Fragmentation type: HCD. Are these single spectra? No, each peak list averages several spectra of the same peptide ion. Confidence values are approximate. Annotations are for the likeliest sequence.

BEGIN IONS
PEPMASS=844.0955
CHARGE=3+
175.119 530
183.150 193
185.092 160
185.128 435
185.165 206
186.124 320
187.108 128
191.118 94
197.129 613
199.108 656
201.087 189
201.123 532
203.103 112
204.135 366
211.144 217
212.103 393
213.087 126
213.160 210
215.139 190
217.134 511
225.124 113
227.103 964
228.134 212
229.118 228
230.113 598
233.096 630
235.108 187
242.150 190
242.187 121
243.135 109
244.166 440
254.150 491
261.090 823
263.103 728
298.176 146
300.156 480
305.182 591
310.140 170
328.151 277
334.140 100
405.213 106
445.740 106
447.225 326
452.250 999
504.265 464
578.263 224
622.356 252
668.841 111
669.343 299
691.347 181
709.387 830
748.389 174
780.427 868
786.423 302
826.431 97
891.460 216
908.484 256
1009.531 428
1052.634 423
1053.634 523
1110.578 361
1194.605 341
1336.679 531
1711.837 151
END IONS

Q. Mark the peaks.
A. 186.124 -> y(2)-H2O; 187.108 -> y(2)-NH3; 204.135 -> y(2); 235.108 -> a(2); 263.103 -> b(2); 300.156 -> internal DLA; 305.182 -> y(3); 310.140 -> internal PET-H2O; 328.151 -> internal PET; 405.213 -> internal SGIF; 445.740 -> y(9)-H2O^2+; 447.225 -> b(4); 452.250 -> y(4); 504.265 -> internal KPFM; 578.263 -> b(5); 622.356 -> y(6); 668.841 -> y(13)^2+; 691.347 -> b(6); 709.387 -> y(7); 780.427 -> y(8); 891.460 -> y(9)-NH3; 908.484 -> y(9); 1009.531 -> y(10); 1110.578 -> y(11); 1194.605 -> b(10); 1336.679 -> y(13); 1711.837 -> y(16)

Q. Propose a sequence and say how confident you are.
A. FDLAMLKPFMPETTQASGIFTGK (99%)

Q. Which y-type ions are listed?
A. y2, y3, y4, y6, y7, y8, y9, y10, y11, y13 and y16.

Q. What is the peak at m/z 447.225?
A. m/z 447.225 = b(4); the first 4 residues (FDLA), charge 1+.

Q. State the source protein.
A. Translocation and assembly module subunit TamB (tamB, P39321), residues 734 to 756.

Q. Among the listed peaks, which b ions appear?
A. b2, b4, b5, b6 and b10.